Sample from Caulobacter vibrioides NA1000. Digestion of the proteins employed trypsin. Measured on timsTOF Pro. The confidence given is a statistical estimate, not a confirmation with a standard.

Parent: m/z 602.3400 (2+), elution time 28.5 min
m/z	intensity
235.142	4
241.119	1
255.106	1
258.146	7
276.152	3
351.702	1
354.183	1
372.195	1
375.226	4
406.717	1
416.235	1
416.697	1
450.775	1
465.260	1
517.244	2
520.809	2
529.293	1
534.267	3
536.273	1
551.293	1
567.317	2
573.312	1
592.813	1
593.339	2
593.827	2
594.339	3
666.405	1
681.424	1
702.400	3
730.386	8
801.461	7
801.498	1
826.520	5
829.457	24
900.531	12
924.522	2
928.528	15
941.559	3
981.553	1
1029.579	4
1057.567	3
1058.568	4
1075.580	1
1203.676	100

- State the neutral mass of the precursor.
  Applying (m/z − 1.00728) × 2 yields 1202.665 Da.

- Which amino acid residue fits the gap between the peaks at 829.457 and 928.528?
  The peaks are 99.071 apart, matching valine (V) with residue mass 99.068.

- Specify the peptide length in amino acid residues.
  Its length is 10 residues.

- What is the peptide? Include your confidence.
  {"YVDRPVVVEK": 0.99}

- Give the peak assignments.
  235.142  a2
258.146  y2-18
276.152  y2
375.226  y3
406.717  b7-17^2
517.244  b4-17
520.809  y9^2
529.293  b9^2
534.267  b4
593.339  precursor-18^2
593.827  precursor-17^2
730.386  b6
801.461  a7
826.520  y7
829.457  b7
900.531  a8
924.522  y8-17
928.528  b8
941.559  y8
1029.579  a9
1057.567  b9
1058.568  b9 isotope
1203.676  precursor

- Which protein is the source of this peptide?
  Articulin (CCNA_00711, A0A0H3C5D9), residues 53 to 62.

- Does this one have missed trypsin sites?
  No, none.

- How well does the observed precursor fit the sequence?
  The error is -0.4 ppm, given a calculated m/z of 602.3402.